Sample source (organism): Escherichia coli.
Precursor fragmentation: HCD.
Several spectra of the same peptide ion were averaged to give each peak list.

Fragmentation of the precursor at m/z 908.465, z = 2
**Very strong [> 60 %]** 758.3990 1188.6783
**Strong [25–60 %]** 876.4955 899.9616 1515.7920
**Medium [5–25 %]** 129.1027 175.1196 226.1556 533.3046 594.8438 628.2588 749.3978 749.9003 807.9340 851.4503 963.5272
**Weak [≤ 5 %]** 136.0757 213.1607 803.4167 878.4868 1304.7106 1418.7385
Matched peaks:
y1: 175.1196
int PK: 226.1556
y5: 533.3046
y11^2: 594.8438
b6: 628.2588
y14-H2O^2: 749.3978
y14-H2O^2 iso1: 749.9003
y14^2: 758.3990
y15^2: 807.9340
y16^2: 851.4503
y8: 876.4955
precursor-NH3^2: 899.9616
y9: 963.5272
y11: 1188.6783
y13: 1418.7385
y14: 1515.7920
Suggested sequence: NSVPN[Deamidated]DPKSPFVTSGIR
Assignment confidence: high
Next best: nothing close
Formula: C79H126N22O27; Theoretical neutral mass: 1814.9163 Da; Share of listed intensity explained: 93%; Bond coverage: 9 of 16; Protein: Serine hydroxymethyltransferase (glyA, P0A825); Residues: 347-363; Residues whose order the peaks leave open: N5-D6, P7-K8, P10-V12, T13-I16